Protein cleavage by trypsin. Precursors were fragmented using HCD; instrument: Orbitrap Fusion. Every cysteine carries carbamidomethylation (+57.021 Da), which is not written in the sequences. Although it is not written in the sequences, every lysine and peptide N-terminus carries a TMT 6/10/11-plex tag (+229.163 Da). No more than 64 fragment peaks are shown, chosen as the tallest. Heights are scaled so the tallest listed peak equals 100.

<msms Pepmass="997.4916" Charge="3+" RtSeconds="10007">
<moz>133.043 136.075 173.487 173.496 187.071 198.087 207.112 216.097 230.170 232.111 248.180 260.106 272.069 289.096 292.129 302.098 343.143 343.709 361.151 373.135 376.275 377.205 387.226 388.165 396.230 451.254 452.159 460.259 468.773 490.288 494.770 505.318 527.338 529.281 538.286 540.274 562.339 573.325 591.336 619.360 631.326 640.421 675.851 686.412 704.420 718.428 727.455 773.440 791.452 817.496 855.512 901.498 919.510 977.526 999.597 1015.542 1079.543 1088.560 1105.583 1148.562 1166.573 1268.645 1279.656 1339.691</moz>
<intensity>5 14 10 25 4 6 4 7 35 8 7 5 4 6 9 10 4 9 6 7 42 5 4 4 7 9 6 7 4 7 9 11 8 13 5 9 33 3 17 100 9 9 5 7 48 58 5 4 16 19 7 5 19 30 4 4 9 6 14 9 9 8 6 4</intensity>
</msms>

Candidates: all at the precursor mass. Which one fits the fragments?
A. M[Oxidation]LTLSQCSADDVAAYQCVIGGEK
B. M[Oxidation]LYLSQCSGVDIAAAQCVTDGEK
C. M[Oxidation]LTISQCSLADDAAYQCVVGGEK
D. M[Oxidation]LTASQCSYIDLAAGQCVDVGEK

Answer: C (M[Oxidation]LTISQCSLADDAAYQCVVGGEK). Matched b and y fragment ions: 12 for A, 5 for B, 19 for C and 6 for D.

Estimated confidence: confident, 99%
Fragment matches: 133.04: imm. C(cam) | 136.08: imm. Y | 187.07: int(AD) | 198.09: int(SQ-H2O) | 216.10: int(SQ) | 230.17: whole tag | 232.11: int(CV-CO) | 260.11: int(CV) | 289.10: int(QC) | 292.13: int(YQ) | 302.10: int(ADD) | 343.14: int(CSL-H2O) | 361.15: int(CSL) | 373.14: int(ADDA) | 376.28: y1+ | 377.21: b1+ | 388.17: int(QCV) | 452.16: int(YQC) | 490.29: b2+ | 505.32: y2+ | 527.34: b3-CH4SO+ | 562.34: y3+ | 573.33: b3-H2O+ | 591.34: b3+ | 619.36: y4+ | 640.42: b4-CH4SO+ | 686.41: b4-H2O+ | 704.42: b4+ | 718.43: y5+ | 727.46: b5-CH4SO+ | 773.44: b5-H2O+ | 791.45: b5+ | 817.50: y6+ | 855.51: b6-CH4SO+ | 901.50: b6-H2O+ | 919.51: b6+ | 977.53: y7+ | 1015.54: b7-CH4SO+ | 1079.54: b7+ | 1088.56: y8-NH3+ | 1105.58: y8+ | 1148.56: b8-H2O+ | 1166.57: b8+ | 1268.65: y9+ | 1279.66: b9+ | 1339.69: y10+